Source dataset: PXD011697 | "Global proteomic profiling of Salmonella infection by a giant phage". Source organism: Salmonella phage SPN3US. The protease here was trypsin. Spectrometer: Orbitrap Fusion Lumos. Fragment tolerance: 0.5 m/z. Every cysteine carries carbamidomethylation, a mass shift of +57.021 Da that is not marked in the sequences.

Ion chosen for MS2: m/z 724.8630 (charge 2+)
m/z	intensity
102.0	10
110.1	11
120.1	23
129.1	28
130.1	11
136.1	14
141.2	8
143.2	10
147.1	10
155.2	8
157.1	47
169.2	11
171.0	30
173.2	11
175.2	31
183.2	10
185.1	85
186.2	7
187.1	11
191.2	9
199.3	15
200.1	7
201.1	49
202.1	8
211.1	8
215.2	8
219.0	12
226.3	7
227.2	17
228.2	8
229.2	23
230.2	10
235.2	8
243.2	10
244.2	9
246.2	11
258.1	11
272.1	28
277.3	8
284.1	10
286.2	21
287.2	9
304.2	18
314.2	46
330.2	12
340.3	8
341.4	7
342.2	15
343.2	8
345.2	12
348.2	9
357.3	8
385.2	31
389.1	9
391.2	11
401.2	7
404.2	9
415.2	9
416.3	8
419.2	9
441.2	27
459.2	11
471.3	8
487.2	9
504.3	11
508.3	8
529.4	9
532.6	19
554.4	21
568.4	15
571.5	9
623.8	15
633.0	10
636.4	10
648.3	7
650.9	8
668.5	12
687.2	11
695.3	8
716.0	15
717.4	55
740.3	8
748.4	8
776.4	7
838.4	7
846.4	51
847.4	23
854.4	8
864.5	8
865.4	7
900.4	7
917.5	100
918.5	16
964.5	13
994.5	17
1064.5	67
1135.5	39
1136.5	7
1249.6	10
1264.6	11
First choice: LAEAFAEYLHER (prob. 99%)
Explained intensity: 51%; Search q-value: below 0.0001; Observed mass: 1447.711 Da
Ions assigned:
175.2,y1 +R
304.2,y2 +E
441.2,y3 +H
554.4,y4 +L
717.4,y5 +Y
846.4,y6 +E
917.5,y7 +A
459.2,y7^2
1064.5,y8 +F
1135.5,y9 +A
568.4,y9^2
1264.6,y10 +E
633.0,y10^2
668.5,y11^2 +A
185.1,b2 +LA
314.2,b3 +E
385.2,b4 +A
900.4,y7-NH3
357.3,a4
504.3,a5
157.1,a2 or y1-H2O
286.2,a3 or y2-H2O
716.0,p-H2O^2
110.1,immonium H
120.1,immonium F
136.1,immonium Y
847.4,y6 M+1
918.5,y7 M+1
1136.5,y9 M+1